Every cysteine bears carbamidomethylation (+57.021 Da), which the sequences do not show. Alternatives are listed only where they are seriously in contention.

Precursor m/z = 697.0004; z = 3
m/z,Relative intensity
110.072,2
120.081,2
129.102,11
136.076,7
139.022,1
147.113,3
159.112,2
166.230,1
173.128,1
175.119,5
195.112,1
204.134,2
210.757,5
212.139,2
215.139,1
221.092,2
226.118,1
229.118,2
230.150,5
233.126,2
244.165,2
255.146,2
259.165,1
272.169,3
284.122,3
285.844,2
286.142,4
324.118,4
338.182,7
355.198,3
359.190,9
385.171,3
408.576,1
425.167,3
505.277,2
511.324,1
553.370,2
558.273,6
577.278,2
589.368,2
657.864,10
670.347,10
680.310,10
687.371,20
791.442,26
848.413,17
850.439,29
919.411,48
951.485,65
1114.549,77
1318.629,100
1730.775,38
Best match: TKEPDAEGFYTYTRPEGK
Probability: 0.99
Molecular formula: C93H137N23O32 | Calculated mass: 2087.9800 Da | Precursor mass error: -0.3 ppm | Intensity explained: 68% | Source protein: PsbP C-terminal domain-containing protein (CHLRE_03g198950v5, A8IXU9) | Measured neutral mass: 2087.979 Da
What each peak is: y11 1318.629 | y9 1114.549 | y8 951.485 | y15 1730.775 | y7 850.439 | y6 687.371 | y1-H2O 129.102 | y6-NH3 670.347 | b3 359.190 | imm. Y 136.076 | b2 230.150 | b5++ 286.142 | int PDA 284.122 | int KEP 355.198 | y1 147.113 | imm. F 120.081 | y2 204.134 | b2-H2O 212.139

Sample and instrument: Sample from Chlamydomonas reinhardtii. Conditions of this sample: material: cells, membrane-enriched pellet; treatment: control (UV-B blocked); time: 16 h; medium: High Salt Medium. The sample was digested using trypsin. The mass spectrometer was Q Exactive HF.